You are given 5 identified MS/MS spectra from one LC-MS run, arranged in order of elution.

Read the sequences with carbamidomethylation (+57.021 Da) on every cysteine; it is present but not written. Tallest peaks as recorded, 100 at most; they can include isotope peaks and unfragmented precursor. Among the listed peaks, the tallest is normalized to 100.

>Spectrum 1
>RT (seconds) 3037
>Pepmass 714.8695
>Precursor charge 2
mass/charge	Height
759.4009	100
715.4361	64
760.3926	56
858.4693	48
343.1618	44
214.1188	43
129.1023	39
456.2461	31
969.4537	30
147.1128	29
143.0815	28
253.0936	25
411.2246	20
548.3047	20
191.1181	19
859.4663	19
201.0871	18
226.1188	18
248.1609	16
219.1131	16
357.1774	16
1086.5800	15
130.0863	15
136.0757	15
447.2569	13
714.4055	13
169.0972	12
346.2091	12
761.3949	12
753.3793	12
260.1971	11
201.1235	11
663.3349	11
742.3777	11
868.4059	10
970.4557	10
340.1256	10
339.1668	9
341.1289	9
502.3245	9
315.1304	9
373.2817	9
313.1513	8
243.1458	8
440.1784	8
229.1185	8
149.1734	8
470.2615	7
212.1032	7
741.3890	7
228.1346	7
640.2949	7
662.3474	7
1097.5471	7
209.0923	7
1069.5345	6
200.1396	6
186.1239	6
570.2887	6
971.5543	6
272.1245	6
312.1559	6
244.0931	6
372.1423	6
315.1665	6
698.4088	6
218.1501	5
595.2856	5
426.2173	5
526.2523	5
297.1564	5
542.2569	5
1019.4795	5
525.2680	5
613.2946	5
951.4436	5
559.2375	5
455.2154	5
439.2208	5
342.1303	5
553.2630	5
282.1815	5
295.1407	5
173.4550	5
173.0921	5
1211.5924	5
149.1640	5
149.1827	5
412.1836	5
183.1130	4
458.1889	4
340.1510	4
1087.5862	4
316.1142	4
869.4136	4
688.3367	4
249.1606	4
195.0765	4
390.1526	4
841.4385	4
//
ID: AAAEN[Deamidated]IVPNTTGAAK (secure, 99%)
Monoisotopic mass: 1427.7256 Da; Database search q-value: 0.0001; Taxon: Fusobacterium nucleatum; Stretches of unproven order: G12-A13
Peak annotations: y1-H2O 129.10 | y1-NH3 130.09 | b2 143.08 | y1 147.11 | a3 186.12 | y2-H2O 200.14 | y2-NH3 201.12 | b3 214.12 | y2 218.15 | int. AAE 272.12 | int. PNT-H2O 295.14 | int. PNT 313.15 | a4 315.17 | int. AEN[Deamidated] 316.11 | b4 343.16 | y4 346.21 | b5-H2O 440.18 | y5 447.26 | b5 458.19 | int. PNTTGA 542.26 | y6 548.30 | b6-H2O 553.26 | y7 662.35 | y8-H2O 741.39 | y8-NH3 742.38 | y8 759.40 | y9-NH3 841.44 | y9 858.47 | y9 isotope 859.47 | y10 971.55 | y11 1086.58 | y11 isotope 1087.59 | b13 1211.59

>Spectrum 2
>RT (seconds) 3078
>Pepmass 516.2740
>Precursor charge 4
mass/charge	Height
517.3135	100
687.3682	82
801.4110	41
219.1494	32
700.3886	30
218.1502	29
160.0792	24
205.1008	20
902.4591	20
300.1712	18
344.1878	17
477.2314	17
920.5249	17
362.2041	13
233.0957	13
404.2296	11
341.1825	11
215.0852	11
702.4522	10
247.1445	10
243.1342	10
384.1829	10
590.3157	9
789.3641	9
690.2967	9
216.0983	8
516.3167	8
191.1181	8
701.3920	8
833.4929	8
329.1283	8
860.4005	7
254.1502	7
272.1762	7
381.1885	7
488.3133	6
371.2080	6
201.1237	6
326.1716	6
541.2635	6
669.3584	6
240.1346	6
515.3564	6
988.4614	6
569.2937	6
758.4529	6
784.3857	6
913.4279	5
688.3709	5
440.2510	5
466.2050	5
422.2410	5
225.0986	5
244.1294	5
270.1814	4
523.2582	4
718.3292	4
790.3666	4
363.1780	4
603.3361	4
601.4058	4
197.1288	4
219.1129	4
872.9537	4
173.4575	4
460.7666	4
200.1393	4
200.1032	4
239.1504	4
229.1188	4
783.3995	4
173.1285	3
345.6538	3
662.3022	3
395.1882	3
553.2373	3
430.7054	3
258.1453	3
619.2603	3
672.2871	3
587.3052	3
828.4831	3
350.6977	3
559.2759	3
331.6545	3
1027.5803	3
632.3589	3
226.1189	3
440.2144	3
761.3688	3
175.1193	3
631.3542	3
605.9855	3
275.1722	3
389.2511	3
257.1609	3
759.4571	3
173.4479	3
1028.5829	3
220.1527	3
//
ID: VFAGAEHSHVAQKPN[Deamidated]KVEL (probable, 90%)
Monoisotopic mass: 2061.0643 Da; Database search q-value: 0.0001; Taxon: Fusobacterium nucleatum; Stretches of unproven order: V1-F2, G4-S8, H9-V10, A11-Q12, K16-L19
Peak annotations: a2 219.15 | a2 isotope 220.15 | y2-H2O 243.13 | b2 247.14 | b3-H2O 300.17 | y6++ 350.70 | y4 488.31 | y5 603.34 | y17+++ 605.99 | y11++ 632.36 | y6 700.39 | y6 isotope 701.39 | y7 828.48 | y16++ 872.95 | y9 1027.58 | y9 isotope 1028.58

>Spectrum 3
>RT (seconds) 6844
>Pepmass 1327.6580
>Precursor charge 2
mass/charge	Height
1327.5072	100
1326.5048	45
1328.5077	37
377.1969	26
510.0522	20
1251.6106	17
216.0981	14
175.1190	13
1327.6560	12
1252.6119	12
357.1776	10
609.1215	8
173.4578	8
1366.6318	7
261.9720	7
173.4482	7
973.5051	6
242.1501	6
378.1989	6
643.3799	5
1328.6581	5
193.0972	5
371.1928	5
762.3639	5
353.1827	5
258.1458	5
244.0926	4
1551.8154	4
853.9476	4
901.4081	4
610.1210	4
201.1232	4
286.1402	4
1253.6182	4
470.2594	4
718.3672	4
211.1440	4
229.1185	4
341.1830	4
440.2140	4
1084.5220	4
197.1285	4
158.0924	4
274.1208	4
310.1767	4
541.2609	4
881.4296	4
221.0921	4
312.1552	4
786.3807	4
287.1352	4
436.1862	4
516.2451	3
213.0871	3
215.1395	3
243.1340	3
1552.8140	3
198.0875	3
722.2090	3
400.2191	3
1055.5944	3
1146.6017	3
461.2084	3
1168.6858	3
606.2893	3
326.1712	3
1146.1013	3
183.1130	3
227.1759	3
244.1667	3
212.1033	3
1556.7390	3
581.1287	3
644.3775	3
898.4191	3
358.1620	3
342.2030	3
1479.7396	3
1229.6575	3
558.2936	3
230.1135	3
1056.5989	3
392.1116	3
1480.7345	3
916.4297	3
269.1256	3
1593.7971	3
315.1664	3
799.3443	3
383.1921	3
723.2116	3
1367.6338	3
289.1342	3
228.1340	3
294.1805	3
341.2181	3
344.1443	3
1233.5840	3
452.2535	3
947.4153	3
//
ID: NTALM[Oxidation]EDGVILIDPATTYIDDEVK at M+2 (probable, 90%)
Monoisotopic mass: 2651.2888 Da; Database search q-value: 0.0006; Taxon: Fusobacterium nucleatum; Stretches of unproven order: N1-T2, M5-V9, P14-T17, I19-K24
Peak annotations: b2-H2O 198.09 | b2 216.10 | b3-H2O 269.13 | b3 287.14 | b4-NH3 383.19 | b4 400.22 | y6 718.37 | y7 881.43 | b9 947.42 | y11 1251.61 | y11 isotope 1252.61 | y11 2nd isotope 1253.62 | y12 1366.63 | y12 isotope 1367.63

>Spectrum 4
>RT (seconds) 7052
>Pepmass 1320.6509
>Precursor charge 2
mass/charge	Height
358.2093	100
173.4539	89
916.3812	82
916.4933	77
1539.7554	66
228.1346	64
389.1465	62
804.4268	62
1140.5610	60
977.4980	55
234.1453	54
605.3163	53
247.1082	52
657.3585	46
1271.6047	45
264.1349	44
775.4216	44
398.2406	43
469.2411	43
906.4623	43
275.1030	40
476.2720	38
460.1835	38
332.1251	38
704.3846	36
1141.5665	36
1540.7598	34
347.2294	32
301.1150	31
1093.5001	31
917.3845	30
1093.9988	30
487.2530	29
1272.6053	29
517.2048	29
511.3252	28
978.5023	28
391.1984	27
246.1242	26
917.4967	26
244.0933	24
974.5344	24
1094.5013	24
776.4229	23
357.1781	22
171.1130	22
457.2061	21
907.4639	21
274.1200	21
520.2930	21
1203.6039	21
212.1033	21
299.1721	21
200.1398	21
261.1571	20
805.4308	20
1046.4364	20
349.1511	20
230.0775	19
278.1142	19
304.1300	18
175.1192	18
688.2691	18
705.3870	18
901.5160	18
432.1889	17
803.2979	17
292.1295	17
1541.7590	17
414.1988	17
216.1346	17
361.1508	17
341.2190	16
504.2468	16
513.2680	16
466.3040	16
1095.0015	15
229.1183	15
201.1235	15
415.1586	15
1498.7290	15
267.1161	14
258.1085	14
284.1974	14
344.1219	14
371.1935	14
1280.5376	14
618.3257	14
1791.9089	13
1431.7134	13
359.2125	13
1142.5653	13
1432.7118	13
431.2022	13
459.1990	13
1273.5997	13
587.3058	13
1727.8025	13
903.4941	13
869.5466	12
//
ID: PIPKEYGGAGGDNLMYAMAVEELSK (probable, 90%)
Monoisotopic mass: 2639.2611 Da; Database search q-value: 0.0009; Peptide ends: one end was not made by the enzyme; Stretches of unproven order: P1-A9, G10-D12, N13-L14, S24-K25
Peak annotations: y2-H2O 216.13 | y2 234.15 | y3 347.23 | y4 476.27 | y5-H2O 587.31 | y5 605.32 | y6 704.38 | y6 isotope 705.39 | y7 775.42 | y7 isotope 776.42 | y8 906.46 | y8 isotope 907.46 | y9 977.50 | y9 isotope 978.50 | y10 1140.56 | y10 isotope 1141.57 | y10 2nd isotope 1142.57 | y11 1271.60 | y11 isotope 1272.61 | y11 2nd isotope 1273.60 | y13 1498.73 | y16 1727.80

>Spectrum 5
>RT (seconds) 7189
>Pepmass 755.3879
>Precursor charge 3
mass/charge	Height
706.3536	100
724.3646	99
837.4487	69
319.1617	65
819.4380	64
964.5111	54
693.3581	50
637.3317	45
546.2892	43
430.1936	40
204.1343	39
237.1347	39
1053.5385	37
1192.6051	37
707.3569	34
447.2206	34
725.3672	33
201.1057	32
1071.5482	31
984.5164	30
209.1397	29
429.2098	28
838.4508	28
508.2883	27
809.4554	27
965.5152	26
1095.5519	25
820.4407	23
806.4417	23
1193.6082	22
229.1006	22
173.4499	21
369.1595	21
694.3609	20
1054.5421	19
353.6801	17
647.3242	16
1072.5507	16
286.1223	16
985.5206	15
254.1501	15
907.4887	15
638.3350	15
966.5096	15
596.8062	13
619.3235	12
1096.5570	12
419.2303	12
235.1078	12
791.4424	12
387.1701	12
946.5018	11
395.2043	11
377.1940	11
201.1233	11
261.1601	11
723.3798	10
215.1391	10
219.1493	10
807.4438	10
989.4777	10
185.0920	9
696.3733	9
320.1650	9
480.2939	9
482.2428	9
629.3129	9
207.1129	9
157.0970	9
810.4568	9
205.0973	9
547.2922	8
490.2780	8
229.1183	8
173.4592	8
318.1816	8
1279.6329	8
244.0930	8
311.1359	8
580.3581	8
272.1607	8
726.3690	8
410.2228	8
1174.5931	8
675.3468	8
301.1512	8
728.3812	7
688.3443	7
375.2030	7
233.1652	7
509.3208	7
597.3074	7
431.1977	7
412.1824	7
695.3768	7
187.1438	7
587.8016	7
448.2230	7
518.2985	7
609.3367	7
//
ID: HVGTLESIFSPMGTLFVQN[Deamidated]GK at M+1 (probable, 90%)
Monoisotopic mass: 2262.1355 Da; Taxon: Fusobacterium nucleatum; Stretches of unproven order: H1-V2, G3-T4, G20-K21
Peak annotations: int. VG 157.10 | int. SP 185.09 | int. TL-CO 187.14 | int. PM-CO 201.11 | int. SI 201.12 | y2 204.13 | int. FS-CO 207.11 | a2 209.14 | int. TL 215.14 | int. PM 229.10 | int. IF-CO 233.17 | int. FS 235.11 | b2 237.13 | int. QN[Deamidated] 244.09 | int. GTL-H2O 254.15 | int. IF 261.16 | int. GTL 272.16 | int. PMG 286.12 | y3-H2O 301.15 | y3 319.16 | y3 isotope 320.17 | b7-H2O++ 353.68 | int. FVQ 375.20 | b4-H2O 377.19 | int. PMGT 387.17 | b4 395.20 | b8-H2O++ 410.22 | b8++ 419.23 | y4-H2O 429.21 | y4-NH3 430.19 | y4-NH3 isotope 431.20 | y4 447.22 | y4 isotope 448.22 | a5 480.29 | b5-H2O 490.28 | b5 508.29 | y5 546.29 | y5 isotope 547.29 | y11-H2O++ 587.80 | y11++ 596.81 | y11++ isotope 597.31 | a6 609.34 | b6-H2O 619.32 | b6 637.33 | b6 isotope 638.34 | int. PMGTLF 647.32 | y6 693.36 | y6 isotope 694.36 | a7 696.37 | b7-H2O 706.35 | b7-H2O isotope 707.36 | b7 724.36 | b7 isotope 725.37 | b7 2nd isotope 726.37 | y7 806.44 | y7 isotope 807.44 | a8 809.46 | a8 isotope 810.46 | b8-H2O 819.44 | b8-H2O isotope 820.44 | b8 837.45 | b8 isotope 838.45 | y8 907.49 | y9-H2O 946.50 | y9 964.51 | y9 isotope 965.52 | b9 984.52 | b9 isotope 985.52 | b10-H2O 1053.54 | b10-H2O isotope 1054.54 | b10 1071.55 | b10 isotope 1072.55 | y10 1095.55 | y10 isotope 1096.56 | y11-H2O 1174.59 | y11 1192.61 | y11 isotope 1193.61 | y12 1279.63

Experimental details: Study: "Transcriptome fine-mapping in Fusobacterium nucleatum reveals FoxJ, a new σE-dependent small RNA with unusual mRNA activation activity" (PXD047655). The sample material stems from Fusobacterium nucleatum subsp. nucleatum ATCC 23726. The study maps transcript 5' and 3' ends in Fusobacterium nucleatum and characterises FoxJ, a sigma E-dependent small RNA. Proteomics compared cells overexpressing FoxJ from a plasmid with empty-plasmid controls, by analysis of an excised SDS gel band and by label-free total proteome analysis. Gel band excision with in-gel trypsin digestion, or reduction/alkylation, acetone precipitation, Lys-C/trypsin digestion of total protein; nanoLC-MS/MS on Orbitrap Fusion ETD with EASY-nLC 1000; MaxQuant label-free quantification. Experimental condition: strain: ATCC 23726; material: cells; genome: NZ_CP028109.1. Proteins were digested with trypsin. The fragmentation method was HCD, and the measurements were made on Orbitrap Fusion.